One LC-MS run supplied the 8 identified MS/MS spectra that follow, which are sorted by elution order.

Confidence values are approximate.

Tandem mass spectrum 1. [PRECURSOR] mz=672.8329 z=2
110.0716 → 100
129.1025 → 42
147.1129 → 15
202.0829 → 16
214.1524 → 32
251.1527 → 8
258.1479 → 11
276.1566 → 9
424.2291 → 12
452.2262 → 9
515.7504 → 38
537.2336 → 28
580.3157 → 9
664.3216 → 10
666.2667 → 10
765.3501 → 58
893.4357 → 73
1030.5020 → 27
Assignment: NSLHKVETC(+57.02)EK
Est. probability: 99%
Peak identities: 110.07 is immonium H; 129.10 is y1-H2O+; 147.11 is y1+; 202.08 is b2+; 251.15 is LH internal; 258.15 is y2-H2O+; 276.16 is y2+; 424.23 is a4+; 452.23 is b4+; 515.75 is y8++; 537.23 is y4+; 580.32 is b5+; 664.32 is prec-NH3++; 666.27 is y5+; 765.35 is y6+; 893.44 is y7+; 1030.50 is y8+

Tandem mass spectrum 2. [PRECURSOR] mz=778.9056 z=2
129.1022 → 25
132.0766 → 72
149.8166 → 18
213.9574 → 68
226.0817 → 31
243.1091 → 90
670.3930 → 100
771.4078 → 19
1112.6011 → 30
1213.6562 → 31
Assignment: NQTTGEGAKPLNQAK
Est. probability: 90%
Peak identities: 129.10 is y1-H2O+; 226.08 is b2-NH3+; 243.11 is b2+; 670.39 is y6+; 1112.60 is y11+; 1213.66 is y12+

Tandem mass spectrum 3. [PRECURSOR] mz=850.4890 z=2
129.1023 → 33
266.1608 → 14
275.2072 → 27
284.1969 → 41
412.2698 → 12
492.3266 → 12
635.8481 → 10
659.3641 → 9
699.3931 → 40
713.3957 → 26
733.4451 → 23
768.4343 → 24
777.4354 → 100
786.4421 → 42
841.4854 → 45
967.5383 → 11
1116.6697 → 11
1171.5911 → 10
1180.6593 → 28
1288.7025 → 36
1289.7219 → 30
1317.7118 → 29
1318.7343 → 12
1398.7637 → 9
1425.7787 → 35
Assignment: GLIVHGRPSGGISGHKK
Est. probability: 90%
Peak identities: 129.10 is y1-H2O+; 266.16 is HK internal; 275.21 is y2+; 284.20 is b3+; 412.27 is y3+; 635.85 is b14-H2O++; 659.36 is y13++; 713.40 is b15++; 733.45 is b7+; 768.43 is b16-H2O++; 777.44 is b16++; 841.49 is prec-H2O++; 967.54 is y10+; 1180.66 is y12+; 1288.70 is b14+; 1317.71 is y13+; 1398.76 is y14-H2O+; 1425.78 is b15+

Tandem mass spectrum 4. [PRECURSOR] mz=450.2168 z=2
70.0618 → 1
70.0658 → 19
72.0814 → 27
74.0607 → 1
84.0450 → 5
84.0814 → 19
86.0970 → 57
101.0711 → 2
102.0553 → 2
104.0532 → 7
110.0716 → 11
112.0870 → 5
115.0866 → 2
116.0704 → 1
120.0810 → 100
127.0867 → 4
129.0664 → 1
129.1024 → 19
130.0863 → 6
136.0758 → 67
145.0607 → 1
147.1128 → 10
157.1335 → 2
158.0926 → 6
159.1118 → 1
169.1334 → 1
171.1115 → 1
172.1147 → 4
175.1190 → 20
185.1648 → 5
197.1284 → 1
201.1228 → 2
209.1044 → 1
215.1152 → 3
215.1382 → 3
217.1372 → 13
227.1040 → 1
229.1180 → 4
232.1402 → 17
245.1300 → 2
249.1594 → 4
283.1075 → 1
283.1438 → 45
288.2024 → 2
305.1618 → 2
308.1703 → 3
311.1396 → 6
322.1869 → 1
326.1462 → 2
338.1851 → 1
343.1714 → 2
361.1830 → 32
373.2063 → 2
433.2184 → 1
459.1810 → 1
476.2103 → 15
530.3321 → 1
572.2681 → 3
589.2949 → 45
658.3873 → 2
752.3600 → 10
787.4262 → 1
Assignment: FYLDEGR
Est. probability: 99%
Peak identities: 84.05 is immonium E-H2O; 86.10 is immonium L/I; 102.06 is immonium E; 112.09 is immonium R-NH3; 120.08 is immonium F; 136.08 is immonium Y; 158.09 is y1-NH3+; 175.12 is y1+; 201.12 is LD-CO internal; 215.12 is y2-NH3+; 229.12 is LD internal; 232.14 is y2+; 283.14 is a2+; 311.14 is b2+; 343.17 is y3-H2O+; 361.18 is y3+; 459.18 is y4-NH3+; 476.21 is y4+; 572.27 is y5-NH3+; 589.29 is y5+; 752.36 is y6+

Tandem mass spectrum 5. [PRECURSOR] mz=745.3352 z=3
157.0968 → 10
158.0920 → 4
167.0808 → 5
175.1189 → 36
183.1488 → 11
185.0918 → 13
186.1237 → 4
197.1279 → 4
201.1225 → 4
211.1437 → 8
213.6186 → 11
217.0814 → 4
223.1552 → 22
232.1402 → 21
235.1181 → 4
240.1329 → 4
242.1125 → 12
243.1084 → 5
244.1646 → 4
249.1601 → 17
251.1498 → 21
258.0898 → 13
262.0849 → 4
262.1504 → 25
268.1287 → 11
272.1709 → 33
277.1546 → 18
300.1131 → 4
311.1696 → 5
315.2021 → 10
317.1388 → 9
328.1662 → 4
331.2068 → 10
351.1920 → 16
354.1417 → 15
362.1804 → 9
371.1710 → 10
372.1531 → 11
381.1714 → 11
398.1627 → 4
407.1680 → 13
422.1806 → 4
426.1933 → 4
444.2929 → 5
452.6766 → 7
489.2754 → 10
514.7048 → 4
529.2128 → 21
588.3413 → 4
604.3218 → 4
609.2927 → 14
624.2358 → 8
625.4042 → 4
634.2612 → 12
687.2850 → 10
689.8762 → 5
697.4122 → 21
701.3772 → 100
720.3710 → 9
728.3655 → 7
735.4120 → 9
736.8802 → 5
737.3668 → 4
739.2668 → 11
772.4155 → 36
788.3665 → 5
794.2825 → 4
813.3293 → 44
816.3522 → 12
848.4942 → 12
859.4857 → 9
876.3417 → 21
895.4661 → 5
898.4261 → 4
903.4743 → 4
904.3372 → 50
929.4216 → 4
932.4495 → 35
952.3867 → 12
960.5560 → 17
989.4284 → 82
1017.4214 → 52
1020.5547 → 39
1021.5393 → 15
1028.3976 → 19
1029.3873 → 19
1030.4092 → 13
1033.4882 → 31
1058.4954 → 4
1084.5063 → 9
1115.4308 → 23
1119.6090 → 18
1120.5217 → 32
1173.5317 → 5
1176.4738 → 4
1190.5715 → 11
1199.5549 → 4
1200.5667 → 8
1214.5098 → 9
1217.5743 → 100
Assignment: C(+57.02)RPDGTGC(+57.02)LPSTC(+57.02)APC(+57.02)LVGR
Est. probability: 99%
Peak identities: 157.10 is VG internal; 158.09 is y1-NH3+; 167.08 is PS-H2O internal; 175.12 is y1+; 183.15 is LP-CO internal; 185.09 is PS internal; 211.14 is LP internal; 232.14 is y2+; 258.09 is PC(+57.02) internal; 262.08 is TC(+57.02) internal; 300.11 is b2-NH3+; 317.14 is b2+; 331.21 is y3+; 351.19 is y6++; 444.29 is y4+; 452.68 is b8++; 529.21 is b4+; 604.32 is y5+; 609.29 is y11++; 687.29 is b6+; 701.38 is y6+; 772.42 is y7+; 876.34 is a8+; 904.34 is b8+; 932.45 is y8+; 952.39 is b17++; 989.43 is a9+; 1017.42 is b9+; 1033.49 is y9+; 1120.52 is y10+; 1199.55 is y11-H2O+; 1217.57 is y11+

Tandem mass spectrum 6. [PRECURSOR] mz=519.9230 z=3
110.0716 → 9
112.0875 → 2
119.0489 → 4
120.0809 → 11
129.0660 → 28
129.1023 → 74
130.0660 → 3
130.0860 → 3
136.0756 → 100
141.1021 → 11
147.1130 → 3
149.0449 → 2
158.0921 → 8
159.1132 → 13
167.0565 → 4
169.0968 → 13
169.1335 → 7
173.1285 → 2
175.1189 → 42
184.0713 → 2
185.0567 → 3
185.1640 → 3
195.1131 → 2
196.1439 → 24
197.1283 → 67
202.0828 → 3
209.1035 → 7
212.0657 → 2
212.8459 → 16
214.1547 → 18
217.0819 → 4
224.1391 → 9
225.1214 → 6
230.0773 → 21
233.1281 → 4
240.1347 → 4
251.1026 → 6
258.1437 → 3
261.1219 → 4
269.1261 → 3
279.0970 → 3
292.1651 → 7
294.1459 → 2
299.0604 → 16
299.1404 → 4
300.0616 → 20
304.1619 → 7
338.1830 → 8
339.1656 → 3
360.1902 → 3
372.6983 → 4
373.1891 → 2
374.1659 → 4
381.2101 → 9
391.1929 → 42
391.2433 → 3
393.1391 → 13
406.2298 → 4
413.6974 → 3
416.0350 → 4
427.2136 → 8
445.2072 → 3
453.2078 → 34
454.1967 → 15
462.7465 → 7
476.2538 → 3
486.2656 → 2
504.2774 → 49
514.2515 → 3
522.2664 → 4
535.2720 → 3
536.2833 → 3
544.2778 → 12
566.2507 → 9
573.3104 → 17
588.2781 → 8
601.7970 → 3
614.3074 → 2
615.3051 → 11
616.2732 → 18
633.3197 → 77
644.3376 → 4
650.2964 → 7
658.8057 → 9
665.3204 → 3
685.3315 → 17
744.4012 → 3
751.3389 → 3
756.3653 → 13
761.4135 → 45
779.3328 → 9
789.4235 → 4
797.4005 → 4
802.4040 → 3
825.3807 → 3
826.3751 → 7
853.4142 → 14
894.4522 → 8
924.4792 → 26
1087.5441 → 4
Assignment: QINDYYKELSER
Est. probability: 99%
Peak identities: 112.09 is immonium R-NH3; 136.08 is immonium Y; 158.09 is y1-NH3+; 175.12 is y1+; 202.08 is ND-CO internal; 214.15 is a2+; 217.08 is SE internal; 224.14 is b2-H2O+; 225.12 is b2-NH3+; 230.08 is ND internal; 240.13 is KE-H2O internal; 251.10 is DY-CO internal; 258.14 is KE internal; 279.10 is DY internal; 292.17 is YK internal; 304.16 is y2+; 338.18 is b3-H2O+; 339.17 is b3-NH3+; 372.70 is y6-NH3++; 374.17 is y3-NH3+; 381.21 is y6++; 391.19 is y3+; 393.14 is NDY internal; 453.21 is b4-H2O+; 454.20 is b4-NH3+; 462.75 is y7++; 486.27 is y4-H2O+; 504.28 is y4+; 514.25 is prec-NH3+++; 535.27 is y8-H2O++; 544.28 is y8++; 615.31 is y5-H2O+; 616.27 is b5-H2O+; 633.32 is y5+; 650.30 is y10-NH3++; 658.81 is y10++; 761.41 is y6+; 779.33 is b6-H2O+; 924.48 is y7+; 1087.54 is y8+
Probable co-eluting peptide: AHGWNVPYVETSAK/3 at m/z 520.26, with 147.11 is y1+; 209.10 is b2+; 406.23 is y4+; 566.25 is b5+; 797.40 is y7+; 894.45 is y8+

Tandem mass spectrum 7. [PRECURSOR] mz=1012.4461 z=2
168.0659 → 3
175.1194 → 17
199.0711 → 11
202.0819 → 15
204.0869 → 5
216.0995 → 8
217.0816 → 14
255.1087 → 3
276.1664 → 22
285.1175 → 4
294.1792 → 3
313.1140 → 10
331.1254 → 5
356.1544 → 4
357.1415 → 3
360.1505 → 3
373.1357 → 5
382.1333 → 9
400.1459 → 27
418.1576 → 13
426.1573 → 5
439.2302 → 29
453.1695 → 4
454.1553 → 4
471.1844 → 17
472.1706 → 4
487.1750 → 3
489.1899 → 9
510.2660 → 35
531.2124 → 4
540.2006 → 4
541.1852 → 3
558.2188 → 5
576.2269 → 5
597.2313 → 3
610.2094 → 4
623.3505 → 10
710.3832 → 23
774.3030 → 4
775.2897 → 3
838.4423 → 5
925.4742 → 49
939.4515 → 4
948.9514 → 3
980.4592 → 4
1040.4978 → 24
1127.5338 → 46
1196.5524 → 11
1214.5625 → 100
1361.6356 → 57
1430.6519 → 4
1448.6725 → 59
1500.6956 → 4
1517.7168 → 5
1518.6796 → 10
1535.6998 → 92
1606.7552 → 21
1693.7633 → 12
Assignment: DTNSASSFSSDSQSLAYTR
Est. probability: 99%
Peak identities: 175.12 is y1+; 199.07 is b2-H2O+; 202.08 is NS internal; 216.10 is TN internal; 217.08 is b2+; 276.17 is y2+; 313.11 is b3-H2O+; 331.13 is b3+; 360.15 is NSAS internal; 400.15 is b4-H2O+; 418.16 is b4+; 439.23 is y3+; 471.18 is b5-H2O+; 472.17 is b5-NH3+; 489.19 is b5+; 510.27 is y4+; 558.22 is b6-H2O+; 576.23 is b6+; 623.35 is y5+; 710.38 is y6+; 838.44 is y7+; 925.47 is y8+; 1040.50 is y9+; 1127.53 is y10+; 1196.55 is y11-H2O+; 1214.56 is y11+; 1361.64 is y12+; 1430.65 is y13-H2O+; 1448.67 is y13+; 1518.68 is y14-NH3+; 1535.70 is y14+; 1693.76 is y16+

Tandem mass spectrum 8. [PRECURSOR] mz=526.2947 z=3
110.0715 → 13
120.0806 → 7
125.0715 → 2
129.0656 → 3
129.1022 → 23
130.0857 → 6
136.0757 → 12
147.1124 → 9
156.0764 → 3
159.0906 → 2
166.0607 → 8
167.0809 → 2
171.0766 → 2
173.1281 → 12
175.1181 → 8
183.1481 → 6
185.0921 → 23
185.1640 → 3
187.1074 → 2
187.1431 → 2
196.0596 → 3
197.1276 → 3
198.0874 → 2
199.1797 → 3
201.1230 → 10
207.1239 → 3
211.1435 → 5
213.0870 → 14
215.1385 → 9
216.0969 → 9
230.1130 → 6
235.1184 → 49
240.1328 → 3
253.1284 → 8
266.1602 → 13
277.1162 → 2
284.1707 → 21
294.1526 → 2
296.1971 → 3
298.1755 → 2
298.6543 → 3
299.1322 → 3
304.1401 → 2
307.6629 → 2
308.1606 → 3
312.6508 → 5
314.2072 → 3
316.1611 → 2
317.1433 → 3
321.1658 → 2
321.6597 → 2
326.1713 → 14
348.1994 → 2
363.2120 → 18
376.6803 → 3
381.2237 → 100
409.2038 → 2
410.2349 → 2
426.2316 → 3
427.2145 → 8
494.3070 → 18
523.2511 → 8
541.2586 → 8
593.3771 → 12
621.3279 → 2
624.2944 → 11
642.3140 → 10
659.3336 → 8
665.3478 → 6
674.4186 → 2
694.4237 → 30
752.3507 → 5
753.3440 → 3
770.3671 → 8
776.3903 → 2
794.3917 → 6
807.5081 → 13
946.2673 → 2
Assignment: DPLTNTQITVIPHK
Est. probability: 98%
Peak identities: 110.07 is immonium H; 129.10 is y1-H2O+; 130.09 is y1-NH3+; 147.11 is y1+; 173.13 is TV-CO internal; 183.15 is PL-CO internal; 185.09 is a2+; 187.14 is LT-CO internal; 197.13 is LT-H2O internal; 198.09 is TN-H2O internal; 201.12 is TV internal; 207.12 is PH-CO internal; 211.14 is PL internal; 213.09 is b2+; 215.14 is LT internal; 216.10 is TN internal; 230.11 is TQ internal; 235.12 is PH internal; 266.16 is y2-H2O+; 284.17 is y2+; 296.20 is ITV-H2O internal; 298.18 is a3+; 299.13 is TNT-H2O internal; 308.16 is b3-H2O+; 314.21 is ITV internal; 317.14 is TNT internal; 326.17 is b3+; 363.21 is y3-H2O+; 381.22 is y3+; 409.20 is b4-H2O+; 426.23 is PLTN internal; 427.21 is b4+; 494.31 is y4+; 523.25 is b5-H2O+; 541.26 is b5+; 593.38 is y5+; 624.29 is b6-H2O+; 642.31 is b6+; 694.42 is y6+; 752.35 is b7-H2O+; 753.34 is b7-NH3+; 770.37 is b7+; 807.51 is y7+

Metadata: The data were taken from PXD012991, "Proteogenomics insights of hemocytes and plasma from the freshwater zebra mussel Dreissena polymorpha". The sample was prepared from Dreissena polymorpha. Digestion of the proteins employed trypsin. Spectra were acquired on Q Exactive.